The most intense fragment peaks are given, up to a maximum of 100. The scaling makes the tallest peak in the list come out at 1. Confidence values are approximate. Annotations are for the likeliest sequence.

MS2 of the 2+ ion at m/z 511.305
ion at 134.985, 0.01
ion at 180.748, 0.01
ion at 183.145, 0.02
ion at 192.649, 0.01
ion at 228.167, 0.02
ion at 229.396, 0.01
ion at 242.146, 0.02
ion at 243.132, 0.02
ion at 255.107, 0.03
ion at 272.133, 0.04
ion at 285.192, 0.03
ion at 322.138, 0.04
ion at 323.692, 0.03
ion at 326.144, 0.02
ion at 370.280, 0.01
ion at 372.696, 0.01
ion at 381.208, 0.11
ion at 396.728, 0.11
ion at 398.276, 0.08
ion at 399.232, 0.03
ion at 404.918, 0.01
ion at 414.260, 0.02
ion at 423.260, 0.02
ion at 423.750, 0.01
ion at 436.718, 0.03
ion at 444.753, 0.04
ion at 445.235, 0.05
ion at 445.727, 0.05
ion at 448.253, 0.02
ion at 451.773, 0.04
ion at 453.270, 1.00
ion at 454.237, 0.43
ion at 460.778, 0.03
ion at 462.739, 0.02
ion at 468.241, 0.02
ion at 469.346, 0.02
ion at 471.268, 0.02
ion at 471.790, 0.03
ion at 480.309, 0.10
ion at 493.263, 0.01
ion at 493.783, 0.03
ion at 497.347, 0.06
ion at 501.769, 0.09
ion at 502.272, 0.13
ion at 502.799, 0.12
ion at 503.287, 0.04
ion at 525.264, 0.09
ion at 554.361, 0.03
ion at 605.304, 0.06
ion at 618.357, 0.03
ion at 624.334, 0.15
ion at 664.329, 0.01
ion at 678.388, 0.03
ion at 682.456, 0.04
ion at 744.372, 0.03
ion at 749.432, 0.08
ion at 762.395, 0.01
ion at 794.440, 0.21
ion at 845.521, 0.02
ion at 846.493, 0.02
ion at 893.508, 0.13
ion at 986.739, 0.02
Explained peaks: 468.241 is y(4) | 525.264 is y(5) +G | 624.334 is y(6) +V | 794.440 is y(8) +GI | 893.508 is y(9) +V | 228.167 is b(2) +KV | 285.192 is b(3) +G | 398.276 is b(4) +I | 497.347 is b(5) +V | 554.361 is b(6) +G | 682.456 is b(7) +K | 845.521 is b(8) +Y | 423.260 is b(8)++ | 451.773 is b(9)++ +G | 322.138 is y(3)-H2O | 480.309 is b(5)-NH3 | 414.260 is b(8)-H2O++ | 370.280 is a(4) | 469.346 is a(5) | 502.799 is parent-NH3++ | 448.253 is internal VGKY
Assignment: KVGIVGKYGT
Probability: 99%
Molecular formula: C47H80N12O13
Monoisotopic mass: 1020.5968 Da
Share of listed intensity explained: 31%
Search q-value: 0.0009
Protein match: Large ribosomal subunit protein eL43 (RPL37A, P61513)
Residues: 7-16
Organism: Homo sapiens
Stretches of unproven order: none

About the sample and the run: The sample material stems from Homo sapiens. Conditions of this sample: material: peripheral blood mononuclear cells; clinical group: acute myeloid leukemia; extract: HLA-bound peptides (immunoprecipitation). Data were acquired on peptides that had not been treated with a protease. Fragmentation type: CID.